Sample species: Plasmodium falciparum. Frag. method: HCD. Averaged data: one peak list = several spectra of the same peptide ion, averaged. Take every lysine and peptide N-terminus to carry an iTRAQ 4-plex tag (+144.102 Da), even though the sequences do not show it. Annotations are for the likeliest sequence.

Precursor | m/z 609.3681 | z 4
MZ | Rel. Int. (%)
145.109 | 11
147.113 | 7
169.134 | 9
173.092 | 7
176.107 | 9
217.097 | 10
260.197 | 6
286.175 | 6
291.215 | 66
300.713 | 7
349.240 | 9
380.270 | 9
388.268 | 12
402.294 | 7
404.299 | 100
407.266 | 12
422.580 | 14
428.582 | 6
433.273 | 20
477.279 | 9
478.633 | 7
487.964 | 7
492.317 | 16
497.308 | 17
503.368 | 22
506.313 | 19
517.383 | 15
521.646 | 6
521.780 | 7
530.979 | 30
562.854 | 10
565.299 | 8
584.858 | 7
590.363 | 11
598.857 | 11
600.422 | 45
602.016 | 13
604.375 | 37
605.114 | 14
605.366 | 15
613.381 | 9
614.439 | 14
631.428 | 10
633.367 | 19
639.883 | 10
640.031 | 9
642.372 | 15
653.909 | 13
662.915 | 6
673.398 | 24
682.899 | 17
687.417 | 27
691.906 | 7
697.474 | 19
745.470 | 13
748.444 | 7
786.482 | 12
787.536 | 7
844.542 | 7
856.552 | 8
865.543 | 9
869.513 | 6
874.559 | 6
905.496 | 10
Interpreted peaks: y1 +K = 291.215 | y2 +L = 404.299 | y3 +L = 517.383 | y4 +N = 631.428 | y5 +N = 745.470 | y6 +V = 844.542 | b5 = 787.536 | b6 +S = 874.559 | b7 2+ +H = 506.313 | b8 2+ +I = 562.854 | b9 2+ +T = 613.381 | b10 2+ +V = 662.915 | b11 3+ +H = 487.964 | b12 3+ +E = 530.979 | b14 3+ +VN = 602.016 | b15 3+ +N = 640.031 | b6-H2O = 856.552 | b7-H2O 2+ = 497.308 | b9-H2O 2+ = 604.375 | b10-H2O 2+ = 653.909 | parent-NH3 4+ = 605.114 | tag ion = 145.109 | parent-NH3 4+ 13C = 605.366
Possible peptides:
1) KLSGISHITVHEVNNLLK (99%)
Formula: C101[13C]9H188N29[15N]3O29 | Cleavages seen: 13 of 17 | Order not shown by the fragments: K1-I5